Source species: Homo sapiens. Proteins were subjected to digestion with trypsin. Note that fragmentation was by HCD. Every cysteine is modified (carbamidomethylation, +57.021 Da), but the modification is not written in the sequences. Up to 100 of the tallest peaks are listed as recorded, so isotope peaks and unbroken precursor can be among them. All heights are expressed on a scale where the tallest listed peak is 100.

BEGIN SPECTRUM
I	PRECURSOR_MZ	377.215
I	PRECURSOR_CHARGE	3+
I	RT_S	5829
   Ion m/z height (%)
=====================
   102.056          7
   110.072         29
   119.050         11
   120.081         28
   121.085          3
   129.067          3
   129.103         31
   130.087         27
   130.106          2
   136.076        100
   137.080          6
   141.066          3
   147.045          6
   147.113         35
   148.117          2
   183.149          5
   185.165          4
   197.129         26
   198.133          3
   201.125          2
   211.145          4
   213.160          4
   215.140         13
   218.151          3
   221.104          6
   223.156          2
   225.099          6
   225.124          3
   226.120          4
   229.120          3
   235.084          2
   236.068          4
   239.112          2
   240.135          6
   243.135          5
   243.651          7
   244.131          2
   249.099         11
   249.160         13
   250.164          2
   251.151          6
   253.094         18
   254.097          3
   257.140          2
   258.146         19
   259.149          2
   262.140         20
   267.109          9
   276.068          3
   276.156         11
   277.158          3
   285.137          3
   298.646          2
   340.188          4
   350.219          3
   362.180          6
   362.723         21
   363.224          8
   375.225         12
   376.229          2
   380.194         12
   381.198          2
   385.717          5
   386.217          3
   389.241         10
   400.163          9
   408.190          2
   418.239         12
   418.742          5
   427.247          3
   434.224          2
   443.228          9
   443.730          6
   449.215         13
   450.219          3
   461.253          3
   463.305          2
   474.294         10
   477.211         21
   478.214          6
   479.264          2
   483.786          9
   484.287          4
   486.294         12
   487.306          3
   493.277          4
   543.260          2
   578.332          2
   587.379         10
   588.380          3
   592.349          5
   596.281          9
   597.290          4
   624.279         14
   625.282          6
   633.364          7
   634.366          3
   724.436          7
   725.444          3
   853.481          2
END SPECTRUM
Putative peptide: YLEHLVIDK (prob. 99%)
Formula: C53H84N12O15
Monoisotopic mass: 1128.6179 Da
Backbone bonds with an ion: 8 of 8
Taxon: Homo sapiens
Observed mass: 1128.623 Da
Order not shown by the fragments: none
Peak annotations:
* 147.11 = y1
* 262.14 = y2
* 375.23 = y3
* 474.29 = y4
* 587.38 = y5
* 724.44 = y6
* 362.72 = y6++
* 853.48 = y7
* 427.25 = y7++
* 483.79 = y8++
* 543.26 = b4
* 129.10 = y1-H2O
* 130.09 = y1-NH3
* 244.13 = y2-H2O
* 418.24 = y7-H2O++
* 249.16 = a2
* 185.17 = internal LV-CO
* 201.13 = internal ID-CO
* 213.16 = internal LV
* 215.14 = internal LE-CO
* 223.16 = internal HL-CO
* 225.12 = internal LE-H2O
* 229.12 = internal ID
* 243.14 = internal LE
* 249.10 = internal EH-H2O
* 251.15 = internal HL
* 267.11 = internal EH
* 350.22 = internal HLV
* 380.19 = internal LEH
* 463.31 = internal HLVI
* 479.26 = internal EHLV
* 493.28 = internal LEHL
* 102.06 = immonium E
* 110.07 = immonium H
* 136.08 = immonium Y
* 130.11 = y1-H2O 13C
* 137.08 = immonium Y 13C
* 148.12 = y1 13C
* 250.16 = a2 13C
* 363.22 = y6++ 13C
* 376.23 = y3 13C
* 381.20 = internal LEH 13C
* 418.74 = y7-H2O++ 13C
* 484.29 = y8++ 13C
* 588.38 = y5 13C
* 725.44 = y6 13C